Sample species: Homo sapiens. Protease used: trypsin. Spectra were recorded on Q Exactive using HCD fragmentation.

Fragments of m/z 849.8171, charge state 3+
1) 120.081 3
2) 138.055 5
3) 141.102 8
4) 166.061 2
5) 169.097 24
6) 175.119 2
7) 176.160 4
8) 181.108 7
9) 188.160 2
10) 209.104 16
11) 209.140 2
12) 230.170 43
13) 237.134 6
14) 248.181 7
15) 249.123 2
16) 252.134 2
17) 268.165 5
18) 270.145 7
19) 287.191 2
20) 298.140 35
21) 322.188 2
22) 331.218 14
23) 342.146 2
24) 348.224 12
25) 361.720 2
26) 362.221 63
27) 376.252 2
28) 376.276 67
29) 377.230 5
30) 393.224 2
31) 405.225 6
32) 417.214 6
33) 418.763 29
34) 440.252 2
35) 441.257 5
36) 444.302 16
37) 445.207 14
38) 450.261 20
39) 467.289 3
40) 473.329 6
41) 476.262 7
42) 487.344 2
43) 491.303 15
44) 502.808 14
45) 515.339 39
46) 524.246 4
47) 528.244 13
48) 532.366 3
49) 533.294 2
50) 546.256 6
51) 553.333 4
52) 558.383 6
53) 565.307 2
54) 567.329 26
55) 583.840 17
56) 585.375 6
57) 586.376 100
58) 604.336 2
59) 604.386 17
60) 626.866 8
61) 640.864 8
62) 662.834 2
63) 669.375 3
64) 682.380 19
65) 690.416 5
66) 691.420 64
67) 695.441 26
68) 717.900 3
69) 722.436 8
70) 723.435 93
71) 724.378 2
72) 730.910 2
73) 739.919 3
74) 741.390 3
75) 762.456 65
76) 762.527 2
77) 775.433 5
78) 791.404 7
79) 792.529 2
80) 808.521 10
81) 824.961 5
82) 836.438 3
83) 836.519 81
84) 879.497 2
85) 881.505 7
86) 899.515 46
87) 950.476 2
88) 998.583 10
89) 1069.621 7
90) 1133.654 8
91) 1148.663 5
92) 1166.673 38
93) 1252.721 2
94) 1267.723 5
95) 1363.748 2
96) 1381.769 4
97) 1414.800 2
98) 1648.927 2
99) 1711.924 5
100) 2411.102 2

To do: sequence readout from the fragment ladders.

A neutral mass of 2546.429 Da follows from the precursor at m/z 849.8171 with charge 3+.

y ladder as read from the C-terminus, with water plus a proton (19.018) as the base:
y1 376.276: +357.258 = K(+229.16)
y2 491.303: +115.027 = D
y3 604.386: +113.083 = L/I
y4 691.420: +87.034 = S
y5 762.456: +71.036 = A
y6 899.515: +137.059 = H
y7 998.583: +99.068 = V
y8 1069.621: +71.038 = A
y9 1166.673: +97.052 = P
y10 1267.723: +101.050 = T
y11 1414.800: +147.077 = F
y(n) 1711.924: +297.124 = an open gap
End of the y ladder to MH+: 835.51 = an open gap

In the b series, reading runs from the N-terminus and begins at a proton (1.007):
b1 331.218: +330.211 = T with the terminal +229.16
b2 444.302: +113.084 = L/I
b3 515.339: +71.037 = A
b4 586.376: +71.037 = A
b5 723.435: +137.059 = H
b6 836.519: +113.084 = L/I
b(n) 1133.654: +297.135 = an open gap
b(n) 1381.769: +248.115 = perhaps F + T (order unknown)
b(n) 1648.927: +267.158 = an open gap

These singly charged ions give only part of the sequence: [TMT6plex]-TLAAHL{297.135}FTPAVHASLDK[TMT6plex]. L is written for L/I.

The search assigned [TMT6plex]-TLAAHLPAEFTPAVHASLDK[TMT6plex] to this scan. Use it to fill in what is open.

Gap 297.135 -> PAE (297.132)
Peptide mass: 2546.426 Da (calculated).

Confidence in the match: 0.99
Identified fragments:
* 120.081 = imm F
* 141.102 = PA-CO internal
* 169.097 = PA internal
* 181.108 = AH-CO internal
* 209.104 = AH internal
* 209.140 = VH-CO internal
* 230.170 = whole tag
* 237.134 = VH internal
* 249.123 = FT internal
* 252.134 = TPA-H2O internal
* 268.165 = PAV internal
* 270.145 = TPA internal
* 298.140 = PAE internal
* 322.188 = AHL internal
* 331.218 = b(1)
* 362.221 = b(5)++
* 376.276 = y(1)
* 393.224 = LAAH internal
* 405.225 = PAVH internal
* 417.214 = FTPA internal
* 418.763 = b(6)++
* 441.257 = y(6)-H2O++
* 444.302 = b(2)
* 445.207 = PAEF internal
* 450.261 = y(6)++
* 467.289 = b(7)++
* 476.262 = PAVHA internal
* 487.344 = a(3)
* 491.303 = y(2)
* 502.808 = b(8)++
* 515.339 = b(3)
* 546.256 = PAEFT internal
* 558.383 = a(4)
* 567.329 = b(9)++
* 583.840 = y(9)++
* 586.376 = b(4)
* 604.386 = y(3)
* 640.864 = b(10)++
* 682.380 = b(11)-H2O++
* 691.420 = y(4)
* 695.441 = a(5)
* 723.435 = b(5)
* 730.910 = b(12)-H2O++
* 739.919 = b(12)++
* 762.456 = y(5)
* 775.433 = b(13)++
* 808.521 = a(6)
* 824.961 = b(14)++
* 836.519 = b(6)
* 881.505 = y(6)-H2O
* 899.515 = y(6)
* 998.583 = y(7)
* 1069.621 = y(8)
* 1133.654 = b(9)
* 1148.663 = y(9)-H2O
* 1166.673 = y(9)
* 1267.723 = y(10)
* 1363.748 = b(11)-H2O
* 1381.769 = b(11)
* 1414.800 = y(11)
* 1648.927 = b(14)
* 1711.924 = y(14)